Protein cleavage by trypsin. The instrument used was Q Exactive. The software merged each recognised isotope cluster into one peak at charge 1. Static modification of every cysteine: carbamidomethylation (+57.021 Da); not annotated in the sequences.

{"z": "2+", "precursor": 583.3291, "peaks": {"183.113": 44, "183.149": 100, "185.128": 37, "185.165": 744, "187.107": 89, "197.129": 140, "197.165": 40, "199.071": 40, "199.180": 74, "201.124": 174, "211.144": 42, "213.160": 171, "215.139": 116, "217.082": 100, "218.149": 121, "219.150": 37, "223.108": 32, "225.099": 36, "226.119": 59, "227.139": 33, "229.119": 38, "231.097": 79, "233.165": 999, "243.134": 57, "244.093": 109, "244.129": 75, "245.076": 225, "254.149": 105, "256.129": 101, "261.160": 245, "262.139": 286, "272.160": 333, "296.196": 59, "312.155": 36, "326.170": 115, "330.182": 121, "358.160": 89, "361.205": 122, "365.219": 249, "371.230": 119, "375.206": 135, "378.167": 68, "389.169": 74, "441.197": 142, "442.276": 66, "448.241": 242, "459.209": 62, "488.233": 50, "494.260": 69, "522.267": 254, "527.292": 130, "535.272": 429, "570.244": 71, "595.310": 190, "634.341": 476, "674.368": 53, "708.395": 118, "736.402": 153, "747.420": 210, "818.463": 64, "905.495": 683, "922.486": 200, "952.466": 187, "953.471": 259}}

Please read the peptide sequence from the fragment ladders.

From precursor m/z 583.3291 and charge 2+, the neutral mass comes to 1164.644 Da.

The y ions, taken from the C-terminus, build up from water plus a proton (19.018):
y2 262.139: +243.121 = a gap, perhaps D + K, or R + S
y3 361.205: +99.066 = V
y4 448.241: +87.036 = S
y5 535.272: +87.031 = S
y6 634.341: +99.069 = V
y7 747.420: +113.079 = L/I
y8 818.463: +71.043 = A
y9 905.495: +87.032 = S
Going from the last y ion to the whole peptide (MH+): 260.16 = a gap, perhaps F + L/I

Together the steps give [260.16]SALVSSV[243.121], with each open stretch written as its mass. I and L are not distinguished.

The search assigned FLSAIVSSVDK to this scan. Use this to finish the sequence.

The gap of 260.16 is FL, calculated 260.152.
The gap of 243.121 is DK, calculated 243.122.
Calculated mass 1164.639 Da; observed 1164.644 Da.

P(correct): 99%
Fragment ions: 233.17 = a2 | 244.13 = y2-H2O | 254.15 = internal LSA-H2O | 261.16 = b2 | 262.14 = y2 | 272.16 = internal LSA | 330.18 = b3-H2O | 361.21 = y3 | 371.23 = internal SAIV | 389.17 = internal SSVD | 448.24 = y4 | 535.27 = y5 | 634.34 = y6 | 747.42 = y7 | 818.46 = y8 | 905.50 = y9